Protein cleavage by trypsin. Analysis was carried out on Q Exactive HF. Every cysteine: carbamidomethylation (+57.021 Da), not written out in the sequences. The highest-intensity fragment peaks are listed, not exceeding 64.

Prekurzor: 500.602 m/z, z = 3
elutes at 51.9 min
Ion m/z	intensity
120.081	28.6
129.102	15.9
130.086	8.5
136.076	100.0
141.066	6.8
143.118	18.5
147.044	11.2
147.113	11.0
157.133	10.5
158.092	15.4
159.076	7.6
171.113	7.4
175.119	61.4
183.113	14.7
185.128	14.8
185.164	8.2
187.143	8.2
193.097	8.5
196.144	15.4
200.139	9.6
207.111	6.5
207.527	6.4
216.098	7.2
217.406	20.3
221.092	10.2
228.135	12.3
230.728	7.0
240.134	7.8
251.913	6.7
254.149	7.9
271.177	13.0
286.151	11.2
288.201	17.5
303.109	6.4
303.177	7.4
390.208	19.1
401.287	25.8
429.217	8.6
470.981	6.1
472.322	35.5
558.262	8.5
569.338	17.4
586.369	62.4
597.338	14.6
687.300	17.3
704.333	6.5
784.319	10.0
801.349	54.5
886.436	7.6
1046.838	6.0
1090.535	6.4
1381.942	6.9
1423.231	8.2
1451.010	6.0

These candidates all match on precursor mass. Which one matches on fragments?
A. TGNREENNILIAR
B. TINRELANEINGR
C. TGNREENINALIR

Answer: C, TGNREENINALIR. b and y ions that find a matching peak: 7 for A, 1 for B and 10 for C.

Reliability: confident
Explained peaks:
175.119 → y(1) +R
288.201 → y(2) +I
401.287 → y(3) +L
472.322 → y(4) +A
586.369 → y(5) +N
159.076 → b(2) +TG
429.217 → b(4) +NR
558.262 → b(5) +E
687.300 → b(6) +E
801.349 → b(7) +N
158.092 → y(1)-NH3
271.177 → y(2)-NH3
569.338 → y(5)-NH3
141.066 → b(2)-H2O
784.319 → b(7)-NH3
157.133 → internal-AL-CO
185.128 → internal-AL
200.139 → internal-NI-CO
228.135 → internal-NI
286.151 → internal-RE